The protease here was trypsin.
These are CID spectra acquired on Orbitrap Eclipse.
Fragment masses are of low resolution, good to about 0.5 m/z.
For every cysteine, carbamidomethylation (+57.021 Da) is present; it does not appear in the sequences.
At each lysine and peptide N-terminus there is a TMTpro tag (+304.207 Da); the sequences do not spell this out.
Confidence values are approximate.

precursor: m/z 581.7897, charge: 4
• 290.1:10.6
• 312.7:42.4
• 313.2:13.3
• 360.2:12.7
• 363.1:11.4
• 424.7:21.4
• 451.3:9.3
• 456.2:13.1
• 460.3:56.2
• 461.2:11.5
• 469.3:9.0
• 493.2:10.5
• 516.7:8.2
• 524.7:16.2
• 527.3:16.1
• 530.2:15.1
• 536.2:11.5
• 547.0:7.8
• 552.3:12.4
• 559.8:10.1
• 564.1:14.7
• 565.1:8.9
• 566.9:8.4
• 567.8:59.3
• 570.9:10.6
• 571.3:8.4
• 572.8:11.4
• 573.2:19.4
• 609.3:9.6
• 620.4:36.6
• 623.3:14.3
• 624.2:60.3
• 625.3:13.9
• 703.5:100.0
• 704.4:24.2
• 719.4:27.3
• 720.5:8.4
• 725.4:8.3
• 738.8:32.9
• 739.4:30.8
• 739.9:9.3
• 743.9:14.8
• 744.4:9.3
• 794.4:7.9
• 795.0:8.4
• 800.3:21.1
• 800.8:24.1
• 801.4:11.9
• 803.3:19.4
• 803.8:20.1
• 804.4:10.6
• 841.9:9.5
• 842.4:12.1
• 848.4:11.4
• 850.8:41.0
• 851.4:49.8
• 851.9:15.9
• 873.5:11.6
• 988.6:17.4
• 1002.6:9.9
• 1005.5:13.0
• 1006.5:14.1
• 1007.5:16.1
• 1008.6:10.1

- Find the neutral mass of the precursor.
  A neutral mass of 2323.130 Da follows from (m/z − 1.00728) × 4.

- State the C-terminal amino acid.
  The residue is arginine (R).

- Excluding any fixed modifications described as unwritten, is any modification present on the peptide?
  The answer is no.

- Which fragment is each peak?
  456.2 -> y4, 527.3 -> y5, 624.2 -> y6, 312.7 -> y6(2+), 725.4 -> y7, 516.7 -> y10(2+), 552.3 -> y11(2+), 623.3 -> y13(2+), 703.5 -> y14(2+), 738.8 -> y15(2+), 803.3 -> y16(2+), 620.4 -> b3, 719.4 -> b4, 848.4 -> b5, 460.3 -> b6(2+), 743.9 -> b12(2+), 800.3 -> b13(2+), 851.4 -> b14(2+), 794.4 -> y16-18(2+), 625.3 -> y6 13C, 720.5 -> b4 13C

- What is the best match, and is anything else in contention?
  {"AEDVEACAAAHGLTPAGHSR": "high"}